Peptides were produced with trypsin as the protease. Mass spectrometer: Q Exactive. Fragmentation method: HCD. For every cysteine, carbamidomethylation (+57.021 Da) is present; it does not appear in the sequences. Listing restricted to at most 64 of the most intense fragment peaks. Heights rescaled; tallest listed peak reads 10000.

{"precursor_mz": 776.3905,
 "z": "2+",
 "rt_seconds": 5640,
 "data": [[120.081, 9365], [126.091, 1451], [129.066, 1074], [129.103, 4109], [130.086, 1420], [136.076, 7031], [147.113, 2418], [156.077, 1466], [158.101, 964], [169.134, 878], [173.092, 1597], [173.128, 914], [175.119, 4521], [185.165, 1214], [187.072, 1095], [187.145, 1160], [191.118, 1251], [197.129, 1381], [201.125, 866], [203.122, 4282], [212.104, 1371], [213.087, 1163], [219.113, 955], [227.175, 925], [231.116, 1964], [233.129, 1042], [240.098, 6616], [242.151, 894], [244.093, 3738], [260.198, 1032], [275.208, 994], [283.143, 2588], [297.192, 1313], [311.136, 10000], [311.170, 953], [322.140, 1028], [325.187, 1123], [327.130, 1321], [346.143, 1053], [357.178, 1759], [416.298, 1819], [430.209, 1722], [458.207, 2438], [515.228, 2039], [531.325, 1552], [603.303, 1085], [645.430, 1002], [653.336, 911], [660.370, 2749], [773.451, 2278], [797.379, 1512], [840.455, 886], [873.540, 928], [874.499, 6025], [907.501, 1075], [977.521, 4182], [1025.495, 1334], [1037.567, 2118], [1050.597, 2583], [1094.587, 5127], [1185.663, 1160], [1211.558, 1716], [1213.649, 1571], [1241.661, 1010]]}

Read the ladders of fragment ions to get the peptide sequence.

From precursor m/z 776.3905 and charge 2+, the neutral mass comes to 1550.766 Da.

Starting from water plus a proton (19.018), the y series reads from the C-terminus:
y1 175.119: +156.101 = R
y3 416.298: +241.179 = a gap consistent with K + L/I
y4 531.325: +115.027 = D
y5 660.370: +129.045 = E
y6 773.451: +113.081 = L/I
y7 874.499: +101.048 = T
y8 1037.567: +163.068 = Y
y9 1094.587: +57.020 = G
y10 1241.661: +147.074 = F
Spacing between the final y ion and MH+: 310.11 = a gap consistent with F + Y, or M(+15.99) + Y

b series, N-terminal residue first, counted from a proton (1.007):
b(n) 240.098: +239.091 = a gap that this step does not resolve
b(n) 311.136: +71.038 = A
b(n) 458.207: +147.071 = F
b(n) 515.228: +57.021 = G

These singly charged ions give only part of the sequence: (239.091 Da)AFGYTLED(241.179 Da)R. Leu and Ile weigh the same, so both are written L.

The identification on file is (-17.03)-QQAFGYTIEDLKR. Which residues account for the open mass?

- (-17.03)-QQ: calculated 239.091, observed 239.091
- LK: calculated 241.179, observed 241.179
Its calculated mass is 1550.773 Da, and the precursor gives 1550.766.

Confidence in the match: 99%
Peak annotations: 175.119 [y1], 416.298 [y3], 531.325 [y4], 660.370 [y5], 773.451 [y6], 874.499 [y7], 1037.567 [y8], 1094.587 [y9], 1241.661 [y10], 240.098 [b2], 311.136 [b3], 458.207 [b4], 515.228 [b5], 212.104 [a2], 283.143 [a3], 430.209 [a4], 191.118 [internal AF-CO], 219.113 [internal AF], 322.140 [internal GYT], 120.081 [immonium F], 136.076 [immonium Y]